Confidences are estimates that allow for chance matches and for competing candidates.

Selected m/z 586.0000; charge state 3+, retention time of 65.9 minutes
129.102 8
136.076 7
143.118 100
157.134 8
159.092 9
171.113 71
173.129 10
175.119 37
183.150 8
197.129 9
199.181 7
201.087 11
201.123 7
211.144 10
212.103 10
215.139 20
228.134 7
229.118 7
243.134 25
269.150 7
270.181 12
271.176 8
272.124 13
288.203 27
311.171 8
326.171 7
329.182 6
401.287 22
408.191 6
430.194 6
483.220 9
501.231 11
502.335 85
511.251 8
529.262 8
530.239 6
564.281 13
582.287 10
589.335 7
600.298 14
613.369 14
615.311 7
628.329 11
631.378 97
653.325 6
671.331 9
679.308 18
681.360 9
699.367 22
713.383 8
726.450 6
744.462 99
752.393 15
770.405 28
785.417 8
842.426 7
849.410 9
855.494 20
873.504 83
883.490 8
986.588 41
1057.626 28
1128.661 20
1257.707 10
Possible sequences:
#1 AVVGTAEAALELETLLR: 0.99
PTMs: none | Share of listed intensity explained: 77% | Cleavages seen: 13 of 16 | Observed mass: 1754.978 Da | Order taken from the database: A1-V2, G4-A6
What each peak is:
143.118: a2
171.113: b2
175.119: y1
197.129: internal-TL-18
201.087: internal-AE
215.139: internal-TL
243.134: internal-LE
270.181: b3
271.176: y2-17
272.124: internal-AEA
288.203: y2
329.182: internal-VGTA
401.287: y3
502.335: y4
613.369: y5-18
628.329: b7
631.378: y5
681.360: b8-18
699.367: b8
726.450: y6-18
744.462: y6
752.393: b9-18
770.405: b9
855.494: y7-18
873.504: y7
883.490: b10
986.588: y8
1057.626: y9
1128.661: y10
1257.707: y11

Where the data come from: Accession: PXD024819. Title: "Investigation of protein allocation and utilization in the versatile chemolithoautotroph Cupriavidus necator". The material is from Cupriavidus necator H16. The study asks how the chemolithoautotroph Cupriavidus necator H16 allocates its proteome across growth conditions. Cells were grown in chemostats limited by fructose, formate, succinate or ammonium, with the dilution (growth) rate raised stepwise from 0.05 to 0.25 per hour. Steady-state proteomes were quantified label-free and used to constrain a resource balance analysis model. Proteolytic enzyme: trypsin. Spectra were acquired by HCD fragmentation; the instrument was Q Exactive HF.